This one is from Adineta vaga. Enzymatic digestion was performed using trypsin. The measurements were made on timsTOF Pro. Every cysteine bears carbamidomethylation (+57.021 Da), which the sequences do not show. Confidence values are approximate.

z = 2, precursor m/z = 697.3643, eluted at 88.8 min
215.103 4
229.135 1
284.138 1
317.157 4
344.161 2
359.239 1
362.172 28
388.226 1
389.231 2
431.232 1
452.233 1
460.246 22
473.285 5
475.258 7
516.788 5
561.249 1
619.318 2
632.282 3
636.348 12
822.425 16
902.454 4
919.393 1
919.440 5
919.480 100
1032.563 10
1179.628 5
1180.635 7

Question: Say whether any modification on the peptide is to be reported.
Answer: No.

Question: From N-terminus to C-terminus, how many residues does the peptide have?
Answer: Number of residues: 11.

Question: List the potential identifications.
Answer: DVFLPWYNALR
Estimated confidence: high, 99%

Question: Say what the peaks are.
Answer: 215.103 b2+, 284.138 PW internal, 344.161 b3-H2O+, 359.239 y3+, 362.172 b3+, 460.246 y7++, 473.285 y4+, 475.258 b4+, 516.788 y8++, 561.249 PWYN internal, 619.318 y5-NH3+, 632.282 PWYNA internal, 636.348 y5+, 822.425 y6+, 902.454 y7-NH3+, 919.480 y7+, 1032.563 y8+, 1179.628 y9+, 1180.635 y9+ isotope

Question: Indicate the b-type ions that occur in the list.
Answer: b2, b3 and b4.

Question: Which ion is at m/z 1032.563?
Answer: The identity of the m/z 1032.563 peak is y8+: the last 8 residues (LPWYNALR), charge 1+.